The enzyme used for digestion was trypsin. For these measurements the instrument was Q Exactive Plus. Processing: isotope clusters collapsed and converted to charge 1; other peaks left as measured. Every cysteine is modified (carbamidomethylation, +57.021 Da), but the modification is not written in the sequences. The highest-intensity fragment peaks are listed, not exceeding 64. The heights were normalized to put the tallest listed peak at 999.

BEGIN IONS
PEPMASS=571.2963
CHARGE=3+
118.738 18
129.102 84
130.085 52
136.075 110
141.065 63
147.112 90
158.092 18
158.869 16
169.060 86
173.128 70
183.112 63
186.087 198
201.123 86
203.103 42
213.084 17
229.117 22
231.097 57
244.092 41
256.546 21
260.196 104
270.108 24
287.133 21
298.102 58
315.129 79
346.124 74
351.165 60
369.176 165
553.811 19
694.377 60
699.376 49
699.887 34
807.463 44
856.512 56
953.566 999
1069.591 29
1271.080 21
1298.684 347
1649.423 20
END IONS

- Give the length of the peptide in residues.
  15 residues in total.

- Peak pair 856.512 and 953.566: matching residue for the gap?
  The separation is 97.054, consistent with proline (P) at residue mass 97.053.

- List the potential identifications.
  ANEVTEDPPKIEELK
Confidence: 0.99

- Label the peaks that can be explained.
  - 147.112: y1 +K
- 260.196: y2 +L
- 856.512: y7
- 953.566: y8 +P
- 1298.684: y11 +TED
- 699.376: y12²⁺ +V
- 186.087: b2 +AN
- 315.129: b3 +E
- 129.102: y1-H2O
- 130.085: y1-NH3
- 169.060: b2-NH3
- 298.102: b3-NH3
- 158.092: a2
- 287.133: a3
- 173.128: int. VT-CO
- 183.112: int. VT-H2O
- 201.123: int. VT
- 203.103: int. TE-CO
- 213.084: int. DP
- 229.117: int. EV
- 231.097: int. TE
- 244.092: int. NE
- 346.124: int. TED
- 694.377: int. PPKIEE

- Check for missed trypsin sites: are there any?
  1, located after K10.

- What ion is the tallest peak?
  m/z 953.566 is assigned as y8, that is, the last 8 residues (PPKIEELK), charge 1+.